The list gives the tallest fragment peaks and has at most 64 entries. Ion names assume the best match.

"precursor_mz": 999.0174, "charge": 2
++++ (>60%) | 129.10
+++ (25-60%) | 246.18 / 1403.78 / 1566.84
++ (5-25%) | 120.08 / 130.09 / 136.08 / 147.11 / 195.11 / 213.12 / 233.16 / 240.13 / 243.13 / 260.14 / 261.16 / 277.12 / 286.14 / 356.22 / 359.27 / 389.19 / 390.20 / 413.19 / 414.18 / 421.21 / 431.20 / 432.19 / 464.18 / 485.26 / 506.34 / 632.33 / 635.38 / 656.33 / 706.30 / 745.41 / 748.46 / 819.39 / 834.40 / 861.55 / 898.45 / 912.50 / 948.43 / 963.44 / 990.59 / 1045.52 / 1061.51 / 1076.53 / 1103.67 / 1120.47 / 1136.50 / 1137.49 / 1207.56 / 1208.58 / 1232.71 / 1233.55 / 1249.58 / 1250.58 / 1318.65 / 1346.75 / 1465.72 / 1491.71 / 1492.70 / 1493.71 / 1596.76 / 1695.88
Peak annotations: 147.11 (y1 +K); 246.18 (y2 +V); 359.27 (y3 +I); 506.34 (y4 +F); 635.38 (y5 +E); 748.46 (y6 +I); 861.55 (y7 +L); 990.59 (y8 +E); 1103.67 (y9 +I); 1232.71 (y10 +E); 1346.75 (y11 +N); 1403.78 (y12 +G); 1566.84 (y13 +Y); 1695.88 (y14 +E); 912.50 (y15 2+ +K); 431.20 (b3 +[+42.0106]-MKE); 1136.50 (b9); 1249.58 (b10 +L); 1491.71 (b12 +IE); 129.10 (y1-H2O); 130.09 (y1-NH3); 413.19 (b3-H2O); 233.16 (FI-CO internal); 243.13 (EI internal); 261.16 (FI internal); 277.12 (EF internal); 356.22 (IEL internal); 390.20 (IEF internal); 421.21 (KEY internal); 464.18 (EYGN internal); 485.26 (EIEL internal); 120.08 (immonium F); 136.08 (immonium Y); 1137.49 (b9 13C); 1492.70 (b12 13C); 1493.71 (b12 13C2)
Plausible peptides:
1. [+42.0106]-MKEYGNEIELIEFIVK: very strong
PTMs: acetylation on the N-terminus
Molecular formula: C92H145N19O28S
Monoisotopic mass: 1996.0227 Da
Precursor mass error: -1.2 ppm
Bond coverage: 15 of 15

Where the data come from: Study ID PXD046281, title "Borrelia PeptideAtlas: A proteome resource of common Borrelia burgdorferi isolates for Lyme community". The sample derives from Borreliella burgdorferi. Sample conditions: run type: fraction series; strain: B31-5A4; extract: total proteome, high pH reversed-phase fractionation; fraction: fraction 3.